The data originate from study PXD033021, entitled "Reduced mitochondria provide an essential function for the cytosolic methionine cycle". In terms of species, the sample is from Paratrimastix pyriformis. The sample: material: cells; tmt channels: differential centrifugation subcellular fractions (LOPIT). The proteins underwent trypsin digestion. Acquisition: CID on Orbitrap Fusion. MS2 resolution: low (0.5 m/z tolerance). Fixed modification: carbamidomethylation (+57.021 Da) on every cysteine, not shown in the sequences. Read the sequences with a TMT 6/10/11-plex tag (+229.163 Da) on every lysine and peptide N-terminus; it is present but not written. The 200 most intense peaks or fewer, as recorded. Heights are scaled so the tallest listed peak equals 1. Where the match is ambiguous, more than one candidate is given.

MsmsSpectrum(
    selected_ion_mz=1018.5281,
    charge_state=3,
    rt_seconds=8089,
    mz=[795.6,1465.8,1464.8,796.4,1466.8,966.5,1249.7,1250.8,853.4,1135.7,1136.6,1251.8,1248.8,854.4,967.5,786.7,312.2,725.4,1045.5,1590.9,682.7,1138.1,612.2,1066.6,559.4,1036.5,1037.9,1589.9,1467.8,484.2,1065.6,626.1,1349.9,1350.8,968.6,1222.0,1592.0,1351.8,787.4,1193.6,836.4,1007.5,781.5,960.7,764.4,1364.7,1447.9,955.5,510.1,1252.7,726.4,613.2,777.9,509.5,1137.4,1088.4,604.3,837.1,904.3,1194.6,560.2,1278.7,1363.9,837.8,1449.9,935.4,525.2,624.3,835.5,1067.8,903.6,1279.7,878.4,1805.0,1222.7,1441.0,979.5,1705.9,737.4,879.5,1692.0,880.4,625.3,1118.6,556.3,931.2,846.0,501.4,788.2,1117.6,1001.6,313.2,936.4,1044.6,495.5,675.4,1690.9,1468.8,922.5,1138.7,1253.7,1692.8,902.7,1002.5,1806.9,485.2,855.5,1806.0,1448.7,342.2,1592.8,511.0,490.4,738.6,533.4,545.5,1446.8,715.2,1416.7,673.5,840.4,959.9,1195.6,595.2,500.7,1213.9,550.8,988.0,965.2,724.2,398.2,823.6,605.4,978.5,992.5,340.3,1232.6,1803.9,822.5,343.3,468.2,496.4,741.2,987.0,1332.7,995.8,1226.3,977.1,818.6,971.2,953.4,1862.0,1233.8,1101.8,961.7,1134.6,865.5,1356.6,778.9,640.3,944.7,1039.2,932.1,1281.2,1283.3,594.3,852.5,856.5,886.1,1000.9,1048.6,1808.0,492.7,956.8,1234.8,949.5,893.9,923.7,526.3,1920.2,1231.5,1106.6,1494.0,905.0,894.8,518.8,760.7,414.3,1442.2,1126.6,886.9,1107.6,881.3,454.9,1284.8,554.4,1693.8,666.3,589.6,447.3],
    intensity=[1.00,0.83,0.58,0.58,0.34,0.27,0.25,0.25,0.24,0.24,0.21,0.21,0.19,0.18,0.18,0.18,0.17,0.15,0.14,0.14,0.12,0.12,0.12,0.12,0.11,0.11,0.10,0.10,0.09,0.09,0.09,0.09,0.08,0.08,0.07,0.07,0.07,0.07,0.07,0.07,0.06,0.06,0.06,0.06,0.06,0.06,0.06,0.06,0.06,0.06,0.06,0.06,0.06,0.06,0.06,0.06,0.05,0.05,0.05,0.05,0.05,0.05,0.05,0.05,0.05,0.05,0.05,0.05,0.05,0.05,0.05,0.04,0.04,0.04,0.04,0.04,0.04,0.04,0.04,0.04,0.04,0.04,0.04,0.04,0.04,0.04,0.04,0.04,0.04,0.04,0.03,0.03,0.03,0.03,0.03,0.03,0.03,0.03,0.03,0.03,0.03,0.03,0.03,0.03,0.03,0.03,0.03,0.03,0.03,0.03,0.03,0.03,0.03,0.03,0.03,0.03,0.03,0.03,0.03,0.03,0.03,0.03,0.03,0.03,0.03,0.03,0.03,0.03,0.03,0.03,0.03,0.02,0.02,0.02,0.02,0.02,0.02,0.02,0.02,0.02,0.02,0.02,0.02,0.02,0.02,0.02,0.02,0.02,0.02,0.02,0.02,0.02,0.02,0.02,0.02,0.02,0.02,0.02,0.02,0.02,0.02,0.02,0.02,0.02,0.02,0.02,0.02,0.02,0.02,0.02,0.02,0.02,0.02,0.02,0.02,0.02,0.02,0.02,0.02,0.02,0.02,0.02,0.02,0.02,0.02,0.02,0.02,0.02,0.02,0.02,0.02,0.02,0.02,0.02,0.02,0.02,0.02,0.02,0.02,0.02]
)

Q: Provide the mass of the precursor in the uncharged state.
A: 3052.562 Da = 3 × (m/z − 1.00728).

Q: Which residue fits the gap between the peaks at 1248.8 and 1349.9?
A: gap=101.1; residue=threonine (T); residue mass=101.0

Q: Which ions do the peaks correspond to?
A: y2 312.2 | y4 484.2 | y4 13C 485.2 | b2 490.4 | y5 612.2 | y5 13C 613.2 | y11^2+ 626.1 | y12^2+ 682.7 | y6 725.4 | y6 13C 726.4 | b4 764.4 | y14-H2O^2+ 786.7 | y14^2+ 795.6 | y7-H2O 835.5 | y7 or y15^2+ 853.4 | b5 878.4 | y16^2+ 903.6 | b6 935.4 | b6 13C 936.4 | y8 966.5 | y8 13C 967.5 | b7 1036.5 | y9 1065.6 | b8-H2O 1117.6 | b8-NH3 1118.6 | b8 1135.7 | b8 13C 1136.6 | y10 1193.6 | y10 13C 1194.6 | b9 1248.8 | y11 1250.8 | y11 13C 1251.8 | b10-NH3 1332.7 | b10 1349.9 | b10 13C 1350.8 | y12 1363.9 | b11-H2O 1446.8 | b11 1464.8 | y14 1589.9 | b13 1690.9 | b13 13C 1692.0 | b14 1803.9

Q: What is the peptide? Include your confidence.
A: LFNCNGTVITDPELGQVIQLQGDHR - 99%

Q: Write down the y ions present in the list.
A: y2, y4, y5, y6, y8, y9, y10, y11, y12, y14 and y16.

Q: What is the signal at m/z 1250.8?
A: mz=1250.8; ion=y11; description=the last 11 residues (GQVIQLQGDHR), charge 1+